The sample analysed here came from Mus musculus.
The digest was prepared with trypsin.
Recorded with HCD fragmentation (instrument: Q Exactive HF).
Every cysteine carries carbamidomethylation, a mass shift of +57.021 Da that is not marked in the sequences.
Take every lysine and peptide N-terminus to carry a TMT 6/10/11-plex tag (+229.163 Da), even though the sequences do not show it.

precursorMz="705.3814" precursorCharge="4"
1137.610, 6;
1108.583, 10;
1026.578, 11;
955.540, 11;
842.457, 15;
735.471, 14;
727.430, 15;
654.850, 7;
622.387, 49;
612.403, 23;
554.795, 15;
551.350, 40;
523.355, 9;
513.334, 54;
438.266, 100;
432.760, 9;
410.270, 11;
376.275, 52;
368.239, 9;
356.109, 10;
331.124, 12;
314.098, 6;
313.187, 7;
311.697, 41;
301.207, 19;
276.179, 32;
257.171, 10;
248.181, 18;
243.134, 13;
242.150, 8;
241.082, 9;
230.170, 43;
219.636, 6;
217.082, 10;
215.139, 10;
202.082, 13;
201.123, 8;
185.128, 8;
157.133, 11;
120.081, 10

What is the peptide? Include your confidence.
AHLALEEDLNSEIQALDDVHK [99%]

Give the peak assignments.
  157.133 internal LA-CO
  185.128 internal LA
  202.082 internal NS
  215.139 internal LE-CO
  217.082 internal SE
  219.636 b2++
  230.170 tag ion
  242.150 internal IQ
  243.134 internal LE
  257.171 y2++
  276.179 b3++
  301.207 b1
  311.697 b4++
  313.187 internal IQA
  331.124 internal NSE
  368.239 b5++
  376.275 y1
  410.270 a2
  432.760 b6++
  438.266 b2
  513.334 y2
  523.355 a3
  551.350 b3
  554.795 b8++
  612.403 y3
  622.387 b4
  727.430 y4
  735.471 b5
  842.457 y5
  955.540 y6
  1026.578 y7
  1108.583 b8
  1137.610 y8-NH3